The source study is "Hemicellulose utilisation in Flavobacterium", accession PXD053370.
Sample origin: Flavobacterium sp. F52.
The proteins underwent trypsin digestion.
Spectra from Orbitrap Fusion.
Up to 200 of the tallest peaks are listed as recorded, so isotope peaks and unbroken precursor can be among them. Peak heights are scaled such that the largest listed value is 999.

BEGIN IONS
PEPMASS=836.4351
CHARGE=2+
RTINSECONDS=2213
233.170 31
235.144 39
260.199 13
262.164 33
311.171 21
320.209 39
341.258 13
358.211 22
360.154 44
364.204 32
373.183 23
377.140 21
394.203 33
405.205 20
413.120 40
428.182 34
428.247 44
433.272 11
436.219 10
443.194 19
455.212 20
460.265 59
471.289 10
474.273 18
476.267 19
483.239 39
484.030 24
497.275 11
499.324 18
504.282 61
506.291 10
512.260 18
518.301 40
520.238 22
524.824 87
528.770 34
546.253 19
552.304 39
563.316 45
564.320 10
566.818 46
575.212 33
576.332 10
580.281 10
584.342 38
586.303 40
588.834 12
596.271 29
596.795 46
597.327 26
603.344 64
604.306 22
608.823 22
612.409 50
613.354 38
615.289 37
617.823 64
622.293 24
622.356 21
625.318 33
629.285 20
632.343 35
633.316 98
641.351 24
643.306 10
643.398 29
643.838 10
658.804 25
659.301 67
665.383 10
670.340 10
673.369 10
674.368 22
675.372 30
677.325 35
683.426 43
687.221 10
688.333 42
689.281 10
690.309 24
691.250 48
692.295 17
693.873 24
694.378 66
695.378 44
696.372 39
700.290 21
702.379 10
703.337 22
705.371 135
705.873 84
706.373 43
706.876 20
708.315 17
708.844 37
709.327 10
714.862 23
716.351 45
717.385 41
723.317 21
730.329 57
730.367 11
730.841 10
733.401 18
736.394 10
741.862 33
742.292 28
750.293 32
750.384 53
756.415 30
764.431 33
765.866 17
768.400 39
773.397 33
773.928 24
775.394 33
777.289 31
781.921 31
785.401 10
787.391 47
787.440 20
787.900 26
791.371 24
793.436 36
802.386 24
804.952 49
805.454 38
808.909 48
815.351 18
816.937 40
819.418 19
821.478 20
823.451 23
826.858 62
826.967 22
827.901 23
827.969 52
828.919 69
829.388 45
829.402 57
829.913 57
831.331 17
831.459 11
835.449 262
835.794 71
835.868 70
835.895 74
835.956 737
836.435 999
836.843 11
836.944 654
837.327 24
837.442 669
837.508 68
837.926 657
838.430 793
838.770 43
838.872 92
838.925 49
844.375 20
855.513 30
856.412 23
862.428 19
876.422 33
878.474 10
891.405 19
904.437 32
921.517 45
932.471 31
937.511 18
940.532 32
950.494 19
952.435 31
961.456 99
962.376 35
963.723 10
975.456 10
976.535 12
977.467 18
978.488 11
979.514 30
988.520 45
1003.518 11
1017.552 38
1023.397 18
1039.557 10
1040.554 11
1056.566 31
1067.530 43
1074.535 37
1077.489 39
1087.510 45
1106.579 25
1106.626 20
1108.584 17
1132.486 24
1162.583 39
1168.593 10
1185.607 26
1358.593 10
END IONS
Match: VYLQEVM[+15.9949]VPHWVR
P(correct): 90%
Molecular formula: C78H118N20O19S
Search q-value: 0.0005
What each peak is:
ion	m/z
p²⁺	836.435
y11²⁺	705.371
b8-NH3	961.456
b5	633.316
y11²⁺+i	705.873
y5	694.378
b4	504.282
y3	460.265
y5+i	695.378
y11²⁺+2i	706.373
y11-H2O²⁺	696.372
a2	235.144
y6	793.436
y4	597.327
b3-H2O	358.211
y11²⁺+3i	706.876
b8	978.488
y8+i	1040.554
y11-CH4SO²⁺	673.369
y8	1039.557
y9	1168.593